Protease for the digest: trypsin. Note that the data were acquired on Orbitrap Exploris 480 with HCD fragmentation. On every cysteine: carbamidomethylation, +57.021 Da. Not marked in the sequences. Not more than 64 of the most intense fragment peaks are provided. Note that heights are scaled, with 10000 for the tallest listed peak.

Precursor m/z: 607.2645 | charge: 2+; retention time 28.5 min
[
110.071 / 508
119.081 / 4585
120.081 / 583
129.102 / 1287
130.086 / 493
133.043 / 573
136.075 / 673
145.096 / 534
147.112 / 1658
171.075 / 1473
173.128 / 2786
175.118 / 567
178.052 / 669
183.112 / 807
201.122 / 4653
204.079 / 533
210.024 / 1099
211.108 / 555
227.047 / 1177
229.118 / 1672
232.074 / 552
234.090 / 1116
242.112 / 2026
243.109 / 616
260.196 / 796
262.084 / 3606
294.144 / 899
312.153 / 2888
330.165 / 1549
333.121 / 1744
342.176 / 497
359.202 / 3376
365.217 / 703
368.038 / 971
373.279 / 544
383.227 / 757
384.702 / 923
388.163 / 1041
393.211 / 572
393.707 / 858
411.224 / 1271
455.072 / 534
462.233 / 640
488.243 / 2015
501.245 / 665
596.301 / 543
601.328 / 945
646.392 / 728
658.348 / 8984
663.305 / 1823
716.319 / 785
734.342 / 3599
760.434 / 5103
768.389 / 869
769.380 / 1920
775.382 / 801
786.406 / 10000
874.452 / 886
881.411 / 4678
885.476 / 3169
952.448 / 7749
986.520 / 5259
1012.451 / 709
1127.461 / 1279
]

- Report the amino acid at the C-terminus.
  The residue is lysine (K).

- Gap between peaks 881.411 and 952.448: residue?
  Observed difference: 71.037. Matching residue: alanine (A). Residue mass: 71.037.

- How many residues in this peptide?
  10 residues in total.

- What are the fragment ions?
  y1 +K (147.112); y3 +WE (462.233); y5 +SN (663.305); y6 +A (734.342); y7 +F (881.411); y8 +A (952.448); b2 +TC (262.084); b3 +A (333.121); y1-H2O (129.102); y1-NH3 (130.086); a2 (234.090); internal SNW (388.163); imm. F (120.081); imm. C(cam) (133.043)

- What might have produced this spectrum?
  TCAFASNWEK (prob. 99%)

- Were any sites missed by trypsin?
  No.

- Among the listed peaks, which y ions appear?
  y1, y3, y5, y6, y7 and y8.

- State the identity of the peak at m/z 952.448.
  What appears at m/z 952.448 is y8, namely the last 8 residues (AFASNWEK), charge 1+.

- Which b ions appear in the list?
  b2 and b3.